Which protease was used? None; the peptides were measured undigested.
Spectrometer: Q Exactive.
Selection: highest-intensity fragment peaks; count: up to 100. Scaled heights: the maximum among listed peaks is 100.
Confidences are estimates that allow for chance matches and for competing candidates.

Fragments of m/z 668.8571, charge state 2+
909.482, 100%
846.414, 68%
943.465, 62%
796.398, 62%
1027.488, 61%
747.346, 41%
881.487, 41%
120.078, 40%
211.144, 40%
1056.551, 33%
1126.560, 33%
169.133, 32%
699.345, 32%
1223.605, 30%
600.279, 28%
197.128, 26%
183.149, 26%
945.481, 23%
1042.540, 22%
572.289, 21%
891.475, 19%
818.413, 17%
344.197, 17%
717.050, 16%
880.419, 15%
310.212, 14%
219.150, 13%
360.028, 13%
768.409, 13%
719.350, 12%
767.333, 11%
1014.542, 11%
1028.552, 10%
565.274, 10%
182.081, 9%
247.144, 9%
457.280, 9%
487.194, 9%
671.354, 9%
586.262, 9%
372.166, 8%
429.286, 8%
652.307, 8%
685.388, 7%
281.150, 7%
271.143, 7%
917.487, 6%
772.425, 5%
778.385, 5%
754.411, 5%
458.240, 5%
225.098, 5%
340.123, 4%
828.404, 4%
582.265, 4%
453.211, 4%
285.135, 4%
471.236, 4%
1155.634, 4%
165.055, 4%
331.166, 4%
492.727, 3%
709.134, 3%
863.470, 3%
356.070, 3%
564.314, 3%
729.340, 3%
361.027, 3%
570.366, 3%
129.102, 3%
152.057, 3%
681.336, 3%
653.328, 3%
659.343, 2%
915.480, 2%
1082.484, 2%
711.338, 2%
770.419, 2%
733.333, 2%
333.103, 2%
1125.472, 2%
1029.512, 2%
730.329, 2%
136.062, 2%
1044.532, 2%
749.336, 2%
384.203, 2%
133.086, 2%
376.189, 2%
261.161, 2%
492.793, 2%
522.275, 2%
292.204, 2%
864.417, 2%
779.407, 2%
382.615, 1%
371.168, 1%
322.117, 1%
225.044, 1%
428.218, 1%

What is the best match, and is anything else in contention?
* LPVFLDSHFVY: 0.99

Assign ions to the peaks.
m/z 182.081: y1
m/z 281.150: y2
m/z 428.218: y3
m/z 565.274: y4
m/z 652.307: y5
m/z 767.333: y6
m/z 880.419: y7
m/z 1027.488: y8
m/z 1126.560: y9
m/z 1223.605: y10
m/z 211.144: b2
m/z 310.212: b3
m/z 457.280: b4
m/z 570.366: b5
m/z 685.388: b6
m/z 772.425: b7
m/z 909.482: b8
m/z 1056.551: b9
m/z 292.204: b3-H2O
m/z 754.411: b7-H2O
m/z 891.475: b8-H2O
m/z 183.149: a2
m/z 429.286: a4
m/z 881.487: a8
m/z 1028.552: a9
m/z 340.123: internal-DSH
m/z 344.197: internal-PVF
m/z 372.166: internal-SHF
m/z 376.189: internal-FLD
m/z 384.203: internal-HFV
m/z 453.211: internal-LDSH
m/z 471.236: internal-SHFV
m/z 487.194: internal-DSHF
m/z 659.343: internal-PVFLDS

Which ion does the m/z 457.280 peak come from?
Peak m/z 457.280 -> b4: the first 4 residues (LPVF), charge 1+.

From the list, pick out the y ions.
y1, y2, y3, y4, y5, y6, y7, y8, y9 and y10.

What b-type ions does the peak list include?
b2, b3, b4, b5, b6, b7, b8 and b9.